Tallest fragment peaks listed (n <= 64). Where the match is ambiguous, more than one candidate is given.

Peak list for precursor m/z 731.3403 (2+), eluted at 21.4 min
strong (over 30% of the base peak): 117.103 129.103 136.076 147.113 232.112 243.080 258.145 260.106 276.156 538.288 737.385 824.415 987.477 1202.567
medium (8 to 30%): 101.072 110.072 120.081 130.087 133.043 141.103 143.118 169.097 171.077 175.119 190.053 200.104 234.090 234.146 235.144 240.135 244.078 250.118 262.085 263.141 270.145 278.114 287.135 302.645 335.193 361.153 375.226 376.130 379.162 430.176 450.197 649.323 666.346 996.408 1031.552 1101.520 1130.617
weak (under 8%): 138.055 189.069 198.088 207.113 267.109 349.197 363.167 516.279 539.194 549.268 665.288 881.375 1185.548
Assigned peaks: 101.072: immonium Q, 129.103: y1-H2O, 130.087: y1-NH3, 133.043: immonium C(cam), 136.076: immonium Y, 147.113: y1, 200.104: internal AQ, 232.112: a2, 234.090: internal C(cam)T-CO, 235.144: internal YV-CO, 250.118: internal NY-CO, 258.145: y2-H2O, 260.106: b2, 262.085: internal C(cam)T, 263.141: internal YV, 276.156: y2, 278.114: internal NY, 287.135: internal SAQ, 361.153: b3, 363.167: internal AQY, 375.226: y3, 376.130: internal C(cam)TN, 379.162: internal TNY, 450.197: internal YSAQ, 538.288: y4, 539.194: internal C(cam)TNY, 649.323: y5-NH3, 666.346: y5, 737.385: y6, 824.415: y7, 987.477: y8, 1101.520: y9, 1185.548: y10-NH3, 1202.567: y10
Likeliest peptide: VC(cam)TNYSAQYVEK
How sure: very strong
Modified residues: carbamidomethylation on C2
Formula: C63H96N16O22S
Calculated monoisotopic mass: 1460.6606 Da
Mass error: +3.7 ppm
Explained intensity: 64%
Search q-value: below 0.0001
Neutral mass: 1460.666 Da
Order taken from the database: V1-C2

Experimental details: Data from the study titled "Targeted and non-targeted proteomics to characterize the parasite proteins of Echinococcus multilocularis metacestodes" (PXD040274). The sample under study is from Echinococcus multilocularis. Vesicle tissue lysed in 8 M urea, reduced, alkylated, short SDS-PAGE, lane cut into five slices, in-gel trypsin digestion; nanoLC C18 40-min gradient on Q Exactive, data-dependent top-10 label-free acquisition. Experimental condition: material: metacestode vesicle tissue; method: nanoLC C18, Q Exactive, data-dependent label-free. Peptides were produced with trypsin as the protease. Fragmentation | HCD.